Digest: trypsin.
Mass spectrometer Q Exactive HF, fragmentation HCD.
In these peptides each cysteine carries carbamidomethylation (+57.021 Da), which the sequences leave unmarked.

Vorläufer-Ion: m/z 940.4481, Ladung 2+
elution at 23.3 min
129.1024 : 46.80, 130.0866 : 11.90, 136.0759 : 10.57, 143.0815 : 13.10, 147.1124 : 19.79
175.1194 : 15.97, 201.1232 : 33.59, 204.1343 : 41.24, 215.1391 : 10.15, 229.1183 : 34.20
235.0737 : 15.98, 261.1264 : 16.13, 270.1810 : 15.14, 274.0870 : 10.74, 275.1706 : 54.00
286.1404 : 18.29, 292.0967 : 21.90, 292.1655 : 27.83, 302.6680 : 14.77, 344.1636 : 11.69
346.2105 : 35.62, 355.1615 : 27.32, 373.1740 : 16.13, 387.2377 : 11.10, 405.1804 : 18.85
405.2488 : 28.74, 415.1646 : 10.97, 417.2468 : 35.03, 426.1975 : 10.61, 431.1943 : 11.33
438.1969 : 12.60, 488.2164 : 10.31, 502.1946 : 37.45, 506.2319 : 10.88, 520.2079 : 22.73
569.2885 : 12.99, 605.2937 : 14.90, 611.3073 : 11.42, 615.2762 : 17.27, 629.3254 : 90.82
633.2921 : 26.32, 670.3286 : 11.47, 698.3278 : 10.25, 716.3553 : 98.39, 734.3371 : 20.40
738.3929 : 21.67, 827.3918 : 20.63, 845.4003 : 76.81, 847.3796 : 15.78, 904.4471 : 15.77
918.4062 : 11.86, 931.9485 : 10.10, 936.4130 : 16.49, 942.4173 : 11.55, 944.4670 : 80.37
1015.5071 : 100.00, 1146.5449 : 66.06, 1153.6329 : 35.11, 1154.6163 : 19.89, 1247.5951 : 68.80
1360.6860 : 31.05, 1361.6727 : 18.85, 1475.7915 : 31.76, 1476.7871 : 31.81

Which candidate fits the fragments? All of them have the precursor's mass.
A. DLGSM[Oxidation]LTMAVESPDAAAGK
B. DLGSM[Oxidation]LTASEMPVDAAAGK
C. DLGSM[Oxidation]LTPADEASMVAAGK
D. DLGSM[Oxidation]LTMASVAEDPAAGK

A. Number of matched b and y ions: 20 for A, 14 for B, 13 for C and 16 for D.

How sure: firm
Assigned peaks: 129.1024 [y1-H2O] | 130.0866 [y1-NH3] | 143.0815 [int. AA] | 147.1124 [y1] | 201.1232 [a2] | 204.1343 [y2] | 215.1391 [int. LT] | 229.1183 [b2] | 235.0737 [int. SM[Oxidation]] | 261.1264 [int. M[Oxidation]L] | 274.0870 [int. GSM[Oxidation]-H2O] | 275.1706 [y3] | 286.1404 [b3] | 292.0967 [int. GSM[Oxidation]] | 346.2105 [y4] | 355.1615 [b4-H2O] | 373.1740 [b4] | 405.1804 [int. LGSM[Oxidation]] | 417.2468 [y5] | 426.1975 [int. PDAAA] | 431.1943 [int. MAVE] | 502.1946 [b5-H2O] | 520.2079 [b5] | 605.2937 [a6] | 611.3073 [y7-H2O] | 615.2762 [b6-H2O] | 629.3254 [y7] | 633.2921 [b6] | 716.3553 [y8] | 734.3371 [b7] | 827.3918 [y9-H2O] | 845.4003 [y9] | 847.3796 [b8-H2O] | 918.4062 [b9-H2O] | 936.4130 [b9] | 944.4670 [y10] | 1015.5071 [y11] | 1146.5449 [y12] | 1247.5951 [y13] | 1360.6860 [y14]